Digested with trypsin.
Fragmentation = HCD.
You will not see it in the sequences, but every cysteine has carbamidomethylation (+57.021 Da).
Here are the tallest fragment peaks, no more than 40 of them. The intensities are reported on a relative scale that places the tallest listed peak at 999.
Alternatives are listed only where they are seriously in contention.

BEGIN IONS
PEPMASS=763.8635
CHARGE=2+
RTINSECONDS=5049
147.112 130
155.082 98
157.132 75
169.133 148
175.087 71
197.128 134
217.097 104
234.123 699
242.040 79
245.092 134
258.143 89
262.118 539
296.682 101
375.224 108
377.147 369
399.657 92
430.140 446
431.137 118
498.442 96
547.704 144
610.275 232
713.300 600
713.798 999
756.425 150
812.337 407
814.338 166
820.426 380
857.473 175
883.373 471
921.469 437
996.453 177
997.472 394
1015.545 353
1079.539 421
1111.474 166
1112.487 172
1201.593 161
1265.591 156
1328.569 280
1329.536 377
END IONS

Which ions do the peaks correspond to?
147.112,y1
234.123,a2
245.092,b2-NH3
258.143,y2-H2O
262.118,b2
375.224,y3
377.147,b3
756.425,y7-CH4SO
820.426,y7
857.473,y8-CH4SO
921.469,y8
1015.545,y10-CH4SO
1079.539,y10
1265.591,y12

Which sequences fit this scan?
NFDASATGLQM(+15.99)VEK
Match probability: 0.99
Alternative assignments: n/a
Likely co-fragmented peptide: VPGCDLASDQFCR (2+, m/z 762.83): b2 197.128, y4 610.275, y6 812.337, y7 883.373, y8 996.453